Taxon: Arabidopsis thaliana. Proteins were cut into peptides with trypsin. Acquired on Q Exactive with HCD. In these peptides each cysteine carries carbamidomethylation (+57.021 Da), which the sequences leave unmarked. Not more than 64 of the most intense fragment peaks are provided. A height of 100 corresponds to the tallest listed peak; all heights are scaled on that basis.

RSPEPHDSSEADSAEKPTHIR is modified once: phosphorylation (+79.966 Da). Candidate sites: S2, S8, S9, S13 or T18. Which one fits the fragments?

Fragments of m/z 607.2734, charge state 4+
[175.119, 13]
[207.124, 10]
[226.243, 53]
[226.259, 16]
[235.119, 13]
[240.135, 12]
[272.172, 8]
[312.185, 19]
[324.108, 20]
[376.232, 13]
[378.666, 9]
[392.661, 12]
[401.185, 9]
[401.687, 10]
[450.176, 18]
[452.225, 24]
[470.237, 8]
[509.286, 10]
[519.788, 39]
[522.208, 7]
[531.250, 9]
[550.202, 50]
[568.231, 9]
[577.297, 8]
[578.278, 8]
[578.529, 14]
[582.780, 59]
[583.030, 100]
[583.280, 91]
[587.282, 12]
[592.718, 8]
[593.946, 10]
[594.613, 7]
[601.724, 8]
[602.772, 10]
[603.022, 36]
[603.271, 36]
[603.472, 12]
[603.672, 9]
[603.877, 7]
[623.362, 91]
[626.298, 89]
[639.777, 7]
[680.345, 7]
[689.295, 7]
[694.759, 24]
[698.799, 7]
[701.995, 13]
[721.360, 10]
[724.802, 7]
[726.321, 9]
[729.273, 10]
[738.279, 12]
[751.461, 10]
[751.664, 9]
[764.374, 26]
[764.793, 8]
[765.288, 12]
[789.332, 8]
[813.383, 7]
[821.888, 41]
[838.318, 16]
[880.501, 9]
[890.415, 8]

Placement on S2 fits b4 at 550.202, y17(3+) at 626.298 and y15(2+) at 821.888; placement on S8 does not. Compatible with b4 at 550.202, y17(3+) at 626.298 and y15(2+) at 821.888: S2. Not compatible: S9. Placement on S2 fits b4 at 550.202, y17(3+) at 626.298 and y15(2+) at 821.888; placement on S13 does not. The site is S2, that is, RS(+79.97)PEPHDSSEADSAEKPTHIR.

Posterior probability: 0.99
Assigned peaks: 175.119 -> y1, 207.124 -> int PH-CO, 235.119 -> int PH, 312.185 -> y5(2+), 324.108 -> b2, 376.232 -> y6(2+), 392.661 -> b6(2+), 401.185 -> b7-H3PO4(2+), 450.176 -> b7(2+), 452.225 -> b4-H3PO4, 509.286 -> y4-NH3, 519.788 -> y9(2+), 522.208 -> a4, 550.202 -> b4, 577.297 -> y10(2+), 582.780 -> p-H3PO4(4+), 583.030 -> p-H3PO4(4+)+i, 583.280 -> p-H3PO4(4+)+2i, 592.718 -> b10-H2O(2+), 593.946 -> y16(3+), 601.724 -> b10(2+), 602.772 -> p-H2O(4+), 603.022 -> p-NH3(4+), 603.271 -> p-NH3(4+)+i, 623.362 -> y5, 626.298 -> y17(3+), 694.759 -> b12(2+), 724.802 -> b14-H3PO4(2+), 729.273 -> b13-H2O(2+), 738.279 -> b13(2+), 751.461 -> y6, 764.374 -> y14(2+), 764.793 -> b14-H2O(2+), 765.288 -> b14-NH3(2+), 789.332 -> b15-H3PO4(2+), 821.888 -> y15(2+), 838.318 -> b15(2+), 880.501 -> y7, 890.415 -> y16(2+)